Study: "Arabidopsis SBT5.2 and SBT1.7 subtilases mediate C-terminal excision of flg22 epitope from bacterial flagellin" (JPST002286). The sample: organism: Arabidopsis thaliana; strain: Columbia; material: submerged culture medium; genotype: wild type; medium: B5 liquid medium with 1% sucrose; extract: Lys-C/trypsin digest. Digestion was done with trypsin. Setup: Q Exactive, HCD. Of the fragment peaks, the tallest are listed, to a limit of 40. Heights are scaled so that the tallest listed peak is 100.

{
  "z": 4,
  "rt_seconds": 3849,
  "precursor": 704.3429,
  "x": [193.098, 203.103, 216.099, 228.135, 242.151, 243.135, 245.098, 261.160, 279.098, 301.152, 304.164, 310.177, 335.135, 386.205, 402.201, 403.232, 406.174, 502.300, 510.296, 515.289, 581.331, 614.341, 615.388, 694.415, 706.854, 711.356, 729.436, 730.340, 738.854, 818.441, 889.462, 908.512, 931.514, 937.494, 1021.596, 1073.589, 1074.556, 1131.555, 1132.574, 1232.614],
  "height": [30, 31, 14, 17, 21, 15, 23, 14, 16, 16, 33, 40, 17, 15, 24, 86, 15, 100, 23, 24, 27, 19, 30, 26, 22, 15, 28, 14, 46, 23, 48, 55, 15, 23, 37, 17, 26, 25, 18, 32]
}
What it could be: {"TTQALVFGIYDEPM(ox)TGGQC(cam)NLVVER": "very strong, 99%"}
Theoretical neutral mass: 2813.3364 Da
Mass error: +2.2 ppm
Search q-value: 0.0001
Measured neutral mass: 2813.342 Da
Labelled peaks:
502.30: y4
403.23: y3
889.46: y7
738.85: y13^2+
304.16: y2
1232.61: y11
203.10: b2
615.39: y5
729.44: y6
1074.56: y9
1131.56: y10
402.20: b4
515.29: b5
245.10: internal-PM(ox)
818.44: b8
706.85: y13-CH4SO^2+
614.34: b6
228.14: internal-NL
279.10: internal-YD
301.15: internal-TQA
386.21: y3-NH3
243.14: y4-NH3^2+
931.51: b9
216.10: internal-TGG
730.34: y13-NH3^2+